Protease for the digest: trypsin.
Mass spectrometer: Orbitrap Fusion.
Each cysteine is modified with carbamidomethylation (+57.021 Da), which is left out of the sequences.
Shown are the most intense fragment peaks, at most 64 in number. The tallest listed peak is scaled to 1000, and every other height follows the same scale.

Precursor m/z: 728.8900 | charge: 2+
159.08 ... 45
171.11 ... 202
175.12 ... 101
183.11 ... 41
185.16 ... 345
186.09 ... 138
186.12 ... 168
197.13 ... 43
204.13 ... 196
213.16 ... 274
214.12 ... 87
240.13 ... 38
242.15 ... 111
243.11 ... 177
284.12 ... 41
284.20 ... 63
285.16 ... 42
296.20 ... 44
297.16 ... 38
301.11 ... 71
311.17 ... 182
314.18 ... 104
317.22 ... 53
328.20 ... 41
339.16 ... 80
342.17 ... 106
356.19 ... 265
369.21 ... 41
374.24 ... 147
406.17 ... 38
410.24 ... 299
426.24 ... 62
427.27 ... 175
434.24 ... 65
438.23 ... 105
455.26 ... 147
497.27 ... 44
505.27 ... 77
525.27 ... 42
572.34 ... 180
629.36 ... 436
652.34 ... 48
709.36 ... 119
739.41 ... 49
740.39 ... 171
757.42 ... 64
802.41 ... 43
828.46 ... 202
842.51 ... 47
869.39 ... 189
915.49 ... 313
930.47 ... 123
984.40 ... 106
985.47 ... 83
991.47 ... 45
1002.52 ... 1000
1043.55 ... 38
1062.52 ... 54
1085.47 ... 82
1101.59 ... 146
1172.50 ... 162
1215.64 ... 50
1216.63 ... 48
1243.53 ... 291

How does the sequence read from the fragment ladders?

Since the precursor at m/z 728.8900 has charge 2+, its neutral mass is 1455.765 Da.

The y series goes from the C-terminus, and its starting value is water plus a proton (19.018):
y2 204.13: +185.11 = possibly G + K
y3 317.22: +113.09 = L/I
y4 374.24: +57.02 = G
y6 572.34: +198.10 = possibly P + T
y7 629.36: +57.02 = G
y8 757.42: +128.06 = Q
y9 828.46: +71.04 = A
y10 915.49: +87.03 = S
y11 1002.52: +87.03 = S
y12 1101.59: +99.07 = V
The whole peptide (MH+) lies 355.18 above the last y ion, matching an unread stretch

The b series is read from the N-terminus and starts from a proton (1.007):
b2 171.11: +170.10 = possibly A + V, or G + L/I
b3 242.15: +71.04 = A
b4 356.19: +114.04 = N
b5 455.26: +99.07 = V

Partial sequence: <170.10>ANVSSAQG<198.10>GL<185.11>. L = Leu or Ile.

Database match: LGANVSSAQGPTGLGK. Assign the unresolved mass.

170.10 = LG (calculated 170.106)
198.10 = PT (calculated 198.100)
185.11 = GK (calculated 185.116)
Total: 1455.768 Da calculated, 1455.765 Da from the precursor.

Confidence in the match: 99%
Labelled peaks: 204.13 [y2+], 317.22 [y3+], 374.24 [y4+], 572.34 [y6+], 629.36 [y7+], 757.42 [y8+], 828.46 [y9+], 915.49 [y10+], 1002.52 [y11+], 1101.59 [y12+], 171.11 [b2+], 242.15 [b3+], 356.19 [b4+], 455.26 [b5+], 186.12 [y2-H2O+], 739.41 [y8-H2O+], 740.39 [y8-NH3+], 339.16 [b4-NH3+], 438.23 [b5-NH3+], 525.27 [b6-NH3+], 328.20 [a4+], 427.27 [a5+], 159.08 [int. SA], 186.09 [int. AN], 214.12 [int. NV], 243.11 [int. GAN], 285.16 [int. ANV], 342.17 [int. GANV], 369.21 [int. PTGL], 426.24 [int. PTGLG]